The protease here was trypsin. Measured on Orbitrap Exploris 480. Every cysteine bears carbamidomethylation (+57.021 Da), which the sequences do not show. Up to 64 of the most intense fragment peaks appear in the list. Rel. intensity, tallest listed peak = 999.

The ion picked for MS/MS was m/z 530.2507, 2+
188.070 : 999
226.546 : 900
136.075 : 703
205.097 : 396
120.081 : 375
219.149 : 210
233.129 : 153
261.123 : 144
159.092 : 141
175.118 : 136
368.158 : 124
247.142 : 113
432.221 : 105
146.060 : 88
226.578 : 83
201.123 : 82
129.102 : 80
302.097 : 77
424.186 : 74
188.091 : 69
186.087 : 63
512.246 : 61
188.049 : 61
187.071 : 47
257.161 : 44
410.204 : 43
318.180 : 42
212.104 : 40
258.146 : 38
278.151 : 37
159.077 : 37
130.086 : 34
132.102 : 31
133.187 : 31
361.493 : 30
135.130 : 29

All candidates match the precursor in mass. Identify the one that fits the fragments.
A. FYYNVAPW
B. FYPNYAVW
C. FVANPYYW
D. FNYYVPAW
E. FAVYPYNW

Candidate C, FVANPYYW.

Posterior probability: 98%
Matched peaks:
120.08: F immonium
136.08: Y immonium
159.09: W immonium
205.10: y1
219.15: a2
247.14: b2
318.18: b3
368.16: y2
424.19: internal-PYY
432.22: b4
512.25: b5-NH3